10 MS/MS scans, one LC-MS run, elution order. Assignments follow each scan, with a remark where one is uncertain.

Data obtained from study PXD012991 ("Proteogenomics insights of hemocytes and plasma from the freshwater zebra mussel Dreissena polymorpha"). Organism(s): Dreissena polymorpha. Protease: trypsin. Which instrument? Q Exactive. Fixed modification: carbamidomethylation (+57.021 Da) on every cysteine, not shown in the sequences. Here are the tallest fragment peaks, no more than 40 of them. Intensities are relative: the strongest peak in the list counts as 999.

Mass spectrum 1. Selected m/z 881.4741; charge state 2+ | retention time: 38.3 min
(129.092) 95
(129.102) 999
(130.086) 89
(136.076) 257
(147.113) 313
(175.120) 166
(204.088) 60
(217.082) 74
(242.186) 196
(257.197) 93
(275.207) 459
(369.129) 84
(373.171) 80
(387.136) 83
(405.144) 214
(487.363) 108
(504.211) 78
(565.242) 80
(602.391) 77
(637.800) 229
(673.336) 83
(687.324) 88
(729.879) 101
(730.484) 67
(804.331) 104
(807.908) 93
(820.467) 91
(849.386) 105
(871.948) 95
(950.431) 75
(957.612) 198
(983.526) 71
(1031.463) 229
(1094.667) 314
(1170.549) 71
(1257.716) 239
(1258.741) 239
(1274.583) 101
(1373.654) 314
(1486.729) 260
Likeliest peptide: MGSEVYHNLKDVIKK via the M+1 peak
Chance of being right: 99%
Mods: none
Fragment ions:
mz,ion
129.10,y1-H2O
275.21,y2
1094.67,y9
1373.65,b12
147.11,y1
1486.73,b13
136.08,imm(Y)
1257.72,y10
637.80,b11++
1031.46,b9
405.14,b4
957.61,y8
242.19,internal LK
487.36,y4
804.33,b7
1274.58,b11
807.91,b14++
257.20,y2-H2O
130.09,y1-NH3
687.32,b12++
387.14,b4-H2O
373.17,internal GSEV
504.21,b5
602.39,y5
217.08,internal SE
730.48,y6

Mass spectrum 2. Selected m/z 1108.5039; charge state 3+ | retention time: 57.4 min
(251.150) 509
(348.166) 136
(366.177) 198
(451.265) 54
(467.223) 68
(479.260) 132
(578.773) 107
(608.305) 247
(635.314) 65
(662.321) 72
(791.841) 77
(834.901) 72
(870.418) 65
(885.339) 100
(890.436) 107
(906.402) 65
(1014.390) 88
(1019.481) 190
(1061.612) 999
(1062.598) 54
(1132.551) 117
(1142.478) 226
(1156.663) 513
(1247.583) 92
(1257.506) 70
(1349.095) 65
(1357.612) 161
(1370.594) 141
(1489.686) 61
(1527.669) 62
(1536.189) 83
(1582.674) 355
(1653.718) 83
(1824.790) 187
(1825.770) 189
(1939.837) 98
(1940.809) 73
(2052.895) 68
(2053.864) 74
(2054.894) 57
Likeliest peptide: HIDIEPENAHLLDGNAPDLDKECEEYER via the M+2 peak
Chance of being right: 99%
Mods: only the fixed ones
Fragment ions:
mz,ion
251.15,b2
1582.67,y12
608.31,b5
1142.48,y8
366.18,b3
1019.48,b9
1824.79,y15
1357.61,y23++
1370.59,y10
348.17,b3-H2O
479.26,b4
578.77,b10++
885.34,y6
1014.39,y7
1653.72,y13
1536.19,y26++
791.84,y12++
834.90,b15++
1257.51,y9
467.22,y3
2052.90,y17
870.42,b16++
635.31,b11++
1349.10,y23-NH3++
1527.67,y26-NH3++
451.27,a4

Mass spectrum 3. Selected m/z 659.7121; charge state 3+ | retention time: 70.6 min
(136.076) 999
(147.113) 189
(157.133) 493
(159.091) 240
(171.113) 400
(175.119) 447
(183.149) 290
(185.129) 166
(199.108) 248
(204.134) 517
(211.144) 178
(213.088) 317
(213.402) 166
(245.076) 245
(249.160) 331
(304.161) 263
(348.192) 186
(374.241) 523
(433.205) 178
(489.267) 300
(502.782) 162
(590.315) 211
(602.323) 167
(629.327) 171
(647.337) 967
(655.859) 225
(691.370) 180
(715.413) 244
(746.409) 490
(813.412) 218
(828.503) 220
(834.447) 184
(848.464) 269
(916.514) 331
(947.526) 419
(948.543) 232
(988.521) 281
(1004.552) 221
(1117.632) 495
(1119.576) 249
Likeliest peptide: LPTPRPGEVLGLVGTN[Deamidated]GIGK via the M+1 peak
Chance of being right: 85%
Mods: deamidation on N16
Fragment ions:
mz,ion
647.34,y7
374.24,y4
204.13,y2
1117.63,b11
746.41,y8
947.53,b9
171.11,internal LG
916.51,y10
489.27,y5
183.15,a2
848.46,b8
199.11,internal PT
590.32,y6
147.11,y1
211.14,b2
629.33,y7-H2O

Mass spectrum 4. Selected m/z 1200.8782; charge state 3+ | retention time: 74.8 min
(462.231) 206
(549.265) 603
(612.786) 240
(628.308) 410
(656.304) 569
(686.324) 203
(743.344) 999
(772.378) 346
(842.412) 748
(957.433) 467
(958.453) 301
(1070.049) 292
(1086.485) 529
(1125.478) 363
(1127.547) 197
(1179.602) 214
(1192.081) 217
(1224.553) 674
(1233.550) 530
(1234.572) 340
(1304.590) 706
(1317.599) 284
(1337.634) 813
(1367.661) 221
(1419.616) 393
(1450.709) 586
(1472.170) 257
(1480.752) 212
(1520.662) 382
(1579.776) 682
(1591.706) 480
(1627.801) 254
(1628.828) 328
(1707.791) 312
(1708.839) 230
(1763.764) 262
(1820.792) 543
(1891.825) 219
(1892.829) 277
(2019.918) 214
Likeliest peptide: FLEEHPGGEEVLLEQAGGDATDAFEDVGHSTDAR via the M+2 peak
Chance of being right: 99%
Mods: none
Fragment ions:
mz,ion
743.34,y7
1337.63,b12
842.41,y8
1304.59,y12
1579.78,b14
1224.55,b11
549.27,y5
1450.71,b13
656.30,b5
1820.79,y18
1233.55,y11
1086.49,y10
1591.71,y15
957.43,y9
628.31,a5
1419.62,y13
1520.66,y14
1125.48,b10
1892.83,y19 isotope
1763.76,y17
1472.17,y29++
612.79,b11++
1891.83,y19
462.23,y4
686.32,y6

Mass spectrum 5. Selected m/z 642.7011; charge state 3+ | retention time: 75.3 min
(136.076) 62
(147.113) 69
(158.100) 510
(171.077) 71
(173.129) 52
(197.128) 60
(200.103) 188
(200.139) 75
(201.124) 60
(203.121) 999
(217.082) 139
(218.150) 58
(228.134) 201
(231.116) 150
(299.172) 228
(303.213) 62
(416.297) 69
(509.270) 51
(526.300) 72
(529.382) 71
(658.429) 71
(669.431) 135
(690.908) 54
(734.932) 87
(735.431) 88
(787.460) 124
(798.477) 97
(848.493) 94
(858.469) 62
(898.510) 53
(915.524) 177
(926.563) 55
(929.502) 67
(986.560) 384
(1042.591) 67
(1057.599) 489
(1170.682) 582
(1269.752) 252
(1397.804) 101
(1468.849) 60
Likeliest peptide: TDIQSLLDIKEPVVGVAK via the M+1 peak
Chance of being right: 70%
Other candidates: TDIQ[Deamidated]SLLDIKEPVVGVAK (15%)
Fragment ions (top candidate):
mz,ion
217.08,b2
669.43,y7
798.48,y8
200.14,y2-H2O
147.11,y1
201.12,y2-NH3
218.15,y2
926.56,y9

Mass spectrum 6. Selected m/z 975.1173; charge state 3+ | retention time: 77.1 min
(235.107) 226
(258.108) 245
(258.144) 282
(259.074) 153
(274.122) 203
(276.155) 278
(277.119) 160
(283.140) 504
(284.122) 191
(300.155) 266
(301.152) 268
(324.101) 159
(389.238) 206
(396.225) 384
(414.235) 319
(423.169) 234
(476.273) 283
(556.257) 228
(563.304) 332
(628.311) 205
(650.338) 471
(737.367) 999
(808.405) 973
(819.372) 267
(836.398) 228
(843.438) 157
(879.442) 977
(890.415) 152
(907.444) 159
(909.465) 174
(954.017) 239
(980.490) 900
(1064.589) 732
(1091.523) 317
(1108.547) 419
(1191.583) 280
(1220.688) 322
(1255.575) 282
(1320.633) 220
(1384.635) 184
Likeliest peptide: EK[Carbamyl]LCYVALDFEQEM[Oxidation]QTAASSSSLEK
Chance of being right: 90%
Mods: carbamylation on K2 and oxidation on M14
Fragment ions:
mz,ion
737.37,y7
879.44,y9
808.41,y8
980.49,y10
283.14,b2-H2O
650.34,y6
1108.55,y11
396.23,b3-H2O
563.30,y5
414.24,b3
1091.52,y11-NH3
476.27,y4
1255.58,y12
258.14,y2-H2O
1191.58,y12-CH4SO
276.16,y2
301.15,b2
819.37,b6-NH3
300.16,internal ALD
258.11,internal EQ
423.17,internal CYV
556.26,b4-H2O
836.40,b6
1320.63,y13-CH4SO
389.24,y3
274.12,internal LC
284.12,b2-NH3
1384.64,y13
277.12,internal FE
907.44,b7
324.10,internal CY
890.42,b7-NH3

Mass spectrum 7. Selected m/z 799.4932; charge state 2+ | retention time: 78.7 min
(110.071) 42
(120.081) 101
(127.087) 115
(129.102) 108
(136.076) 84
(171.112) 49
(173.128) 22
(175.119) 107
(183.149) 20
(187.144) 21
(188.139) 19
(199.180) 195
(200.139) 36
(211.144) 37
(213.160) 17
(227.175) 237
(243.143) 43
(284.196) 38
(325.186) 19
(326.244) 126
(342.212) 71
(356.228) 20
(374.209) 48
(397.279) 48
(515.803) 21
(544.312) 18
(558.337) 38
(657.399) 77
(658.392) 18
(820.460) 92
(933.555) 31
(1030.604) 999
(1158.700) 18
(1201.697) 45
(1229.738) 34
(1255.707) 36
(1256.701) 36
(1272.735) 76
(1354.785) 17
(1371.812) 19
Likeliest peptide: IIVAK[Carbamyl]PLYVALAQR
Chance of being right: 90%
Mods: carbamylation on K5
Fragment ions:
mz,ion
1030.60,y9
227.18,b2
199.18,a2
326.24,b3
175.12,y1
820.46,y7
136.08,imm(Y)
657.40,y6
1272.74,y11
342.21,internal VAK[Carbamyl]
171.11,internal VA
397.28,b4
374.21,y3
1201.70,y10
243.14,internal AK[Carbamyl]
284.20,internal IVA
558.34,y5
211.14,internal PL
1256.70,y11-NH3 isotope
1255.71,y11-NH3
933.56,y8
515.80,y9++
183.15,internal PL-CO
1371.81,y12
544.31,internal PLYVA
213.16,internal IV
1354.79,y12-NH3

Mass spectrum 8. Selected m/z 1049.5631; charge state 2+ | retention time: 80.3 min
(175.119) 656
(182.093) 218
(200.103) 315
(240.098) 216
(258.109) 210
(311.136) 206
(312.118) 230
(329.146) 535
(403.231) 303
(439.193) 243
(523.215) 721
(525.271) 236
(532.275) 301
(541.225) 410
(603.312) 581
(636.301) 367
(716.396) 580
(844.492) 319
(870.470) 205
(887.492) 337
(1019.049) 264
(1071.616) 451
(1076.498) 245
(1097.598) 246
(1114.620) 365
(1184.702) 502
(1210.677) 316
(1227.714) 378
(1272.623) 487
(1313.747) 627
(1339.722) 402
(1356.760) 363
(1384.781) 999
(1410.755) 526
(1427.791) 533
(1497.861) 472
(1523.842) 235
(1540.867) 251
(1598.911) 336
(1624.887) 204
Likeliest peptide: QAEQTLAELNIK[Carbamyl]LAEIDR
Chance of being right: 90%
Mods: carbamylation on K12
Fragment ions:
mz,ion
175.12,y1
603.31,y5
716.40,y6
329.15,b3
1427.79,y12
1410.76,y12-NH3
541.23,b5-NH3
1339.72,y11-NH3
1227.71,y10
1114.62,y9
1356.76,y11
887.49,y7
1210.68,y10-NH3
200.10,b2
403.23,y3
532.28,y4
1540.87,y13
1097.60,y9-NH3
439.19,b4-H2O
1523.84,y13-NH3
312.12,b3-NH3
182.09,b2-H2O
240.10,internal EQ-H2O
258.11,internal EQ
311.14,b3-H2O
870.47,y7-NH3
1624.89,y14-NH3

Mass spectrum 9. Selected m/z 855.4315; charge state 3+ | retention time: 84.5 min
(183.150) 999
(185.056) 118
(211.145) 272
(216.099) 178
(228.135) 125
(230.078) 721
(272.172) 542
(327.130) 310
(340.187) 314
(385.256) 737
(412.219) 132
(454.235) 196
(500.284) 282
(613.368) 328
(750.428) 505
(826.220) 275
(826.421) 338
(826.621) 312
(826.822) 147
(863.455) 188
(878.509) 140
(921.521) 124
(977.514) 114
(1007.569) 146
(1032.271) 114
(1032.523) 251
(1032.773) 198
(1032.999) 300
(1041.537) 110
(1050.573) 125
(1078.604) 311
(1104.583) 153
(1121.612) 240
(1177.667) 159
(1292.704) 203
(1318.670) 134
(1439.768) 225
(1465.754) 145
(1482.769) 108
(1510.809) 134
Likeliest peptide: unknown

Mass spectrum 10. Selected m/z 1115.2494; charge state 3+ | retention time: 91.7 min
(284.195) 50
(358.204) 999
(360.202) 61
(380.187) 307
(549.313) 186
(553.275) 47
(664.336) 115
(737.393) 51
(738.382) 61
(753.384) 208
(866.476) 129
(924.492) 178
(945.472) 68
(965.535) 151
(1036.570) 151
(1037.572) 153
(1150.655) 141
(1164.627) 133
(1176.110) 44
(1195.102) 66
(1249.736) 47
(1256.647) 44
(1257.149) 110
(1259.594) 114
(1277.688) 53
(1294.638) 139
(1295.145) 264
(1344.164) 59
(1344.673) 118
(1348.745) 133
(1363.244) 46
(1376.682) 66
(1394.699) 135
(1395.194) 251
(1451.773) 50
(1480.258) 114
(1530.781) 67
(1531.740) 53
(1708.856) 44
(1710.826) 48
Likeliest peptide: VALTGLTVAEYFRDQ[Deamidated]EGQDVLLFIDNIFR
Chance of being right: 45%
Other candidates: VALTGLTVAEYFRDQEGQ[Deamidated]DVLLFIDNIFR (40%)
Fragment ions (top candidate):
mz,ion
1295.15,y21++
1395.19,y23++
549.31,y4
924.49,y7
1037.57,y8
1150.66,y9
1344.67,y22++
664.34,y5
1480.26,y25++
1259.59,y20++
1530.78,y26++
1195.10,y19++
284.20,b3
1249.74,y10